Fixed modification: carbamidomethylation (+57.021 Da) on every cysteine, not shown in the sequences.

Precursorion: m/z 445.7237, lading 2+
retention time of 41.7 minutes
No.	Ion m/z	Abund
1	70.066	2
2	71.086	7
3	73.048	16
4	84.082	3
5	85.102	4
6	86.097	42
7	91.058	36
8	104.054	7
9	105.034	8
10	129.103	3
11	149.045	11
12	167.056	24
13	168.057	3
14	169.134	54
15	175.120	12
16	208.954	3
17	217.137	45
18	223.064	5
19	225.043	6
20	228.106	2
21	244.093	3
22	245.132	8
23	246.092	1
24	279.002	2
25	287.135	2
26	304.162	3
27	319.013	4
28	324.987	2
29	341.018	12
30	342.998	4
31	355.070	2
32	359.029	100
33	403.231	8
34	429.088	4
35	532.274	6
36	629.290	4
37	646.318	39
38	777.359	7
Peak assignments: imm L/I (86.10); imm M (104.05); y1 (175.12); a2 (217.14); b2 (245.13); y2-17 (287.14); y2 (304.16); y3 (403.23); y4 (532.27); y5-17 (629.29); y5 (646.32); y6 (777.36)
Best match: LMNEVER
Match confidence: 0.99
Not ruled out: none in contention
Chemical formula: C36H63N11O13S
Theoretical neutral mass: 889.4328 Da
Protein match: RRM domain-containing protein (Tc00.1047053508689.20, Q4CUG4)
Location: 123-129
Organism: Trypanosoma cruzi
Order taken from the database: none

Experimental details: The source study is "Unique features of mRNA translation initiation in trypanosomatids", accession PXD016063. Species listed for the study: Leishmania tarentolae and Trypanosoma cruzi strain CL Brener. The study determines the cryo-EM structure of the 43S pre-initiation complex from Trypanosoma cruzi and compares features with mammals. Mass spectrometry identified the protein composition of purified initiation complexes, including a kinetoplastid-specific DDX60-like helicase. Digestion was done with trypsin. Instrument: Q Exactive.